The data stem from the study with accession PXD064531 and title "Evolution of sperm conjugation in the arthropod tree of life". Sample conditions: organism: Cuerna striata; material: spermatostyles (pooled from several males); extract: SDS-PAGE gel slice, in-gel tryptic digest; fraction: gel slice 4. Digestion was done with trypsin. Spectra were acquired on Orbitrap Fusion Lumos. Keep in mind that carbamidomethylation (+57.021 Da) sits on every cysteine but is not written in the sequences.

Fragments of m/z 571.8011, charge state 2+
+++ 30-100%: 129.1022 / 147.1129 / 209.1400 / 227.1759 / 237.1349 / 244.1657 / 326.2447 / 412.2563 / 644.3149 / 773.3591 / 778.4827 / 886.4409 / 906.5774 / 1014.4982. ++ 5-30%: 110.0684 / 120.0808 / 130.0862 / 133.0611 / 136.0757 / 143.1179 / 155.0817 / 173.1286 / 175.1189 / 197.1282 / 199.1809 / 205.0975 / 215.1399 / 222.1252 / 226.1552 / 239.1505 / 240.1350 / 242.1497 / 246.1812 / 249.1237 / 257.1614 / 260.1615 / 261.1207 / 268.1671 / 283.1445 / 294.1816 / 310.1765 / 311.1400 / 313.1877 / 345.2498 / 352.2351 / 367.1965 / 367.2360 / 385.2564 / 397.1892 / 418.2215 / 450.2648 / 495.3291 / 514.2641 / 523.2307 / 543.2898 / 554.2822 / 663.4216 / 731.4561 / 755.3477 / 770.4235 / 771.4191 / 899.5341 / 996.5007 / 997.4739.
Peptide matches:
#1 KQIEPEWGR, probability 0.99
PTMs: none | Molecular formula: C51H79N15O15 | Calculated mass: 1141.5880 Da | Precursor error: -0.3 ppm | Share of listed intensity explained: 29% | Bonds covered: 6 of 8 | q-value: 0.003 | From protein: 15-hydroxyprostaglandin dehydrogenase (g.22184, A0A1B6EI92) | Measured neutral mass: 1141.588 Da | Specificity: one end was not made by the enzyme | Order taken from the database: P5-E6, W7-G8
Annotation: 175.12 y1 | 418.22 y3 | 644.31 y5 | 773.36 y6 | 886.44 y7 | 1014.50 y8 | 257.16 b2 | 755.35 y6-H2O | 996.50 y8-H2O | 997.47 y8-NH3 | 239.15 b2-H2O | 240.14 b2-NH3 | 352.24 b3-H2O